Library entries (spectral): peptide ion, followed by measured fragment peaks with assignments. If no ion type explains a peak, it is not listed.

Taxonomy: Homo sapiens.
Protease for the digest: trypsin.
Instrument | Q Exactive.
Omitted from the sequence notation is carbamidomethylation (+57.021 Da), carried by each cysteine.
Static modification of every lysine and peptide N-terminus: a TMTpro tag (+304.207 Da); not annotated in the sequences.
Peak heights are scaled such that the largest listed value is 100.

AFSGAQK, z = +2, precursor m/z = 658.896
348.256 24 a1
376.252 90 b1
451.315 68 y1
495.328 14 a2
523.320 48 b2
562.348 14 y2-NH3
579.381 19 y2
610.353 34 b3
650.415 14 y3
667.374 18 b4
707.439 44 y4
738.412 32 b5
794.469 76 y5
866.469 61 b6
941.538 100 y6
Estimated probability: 0.99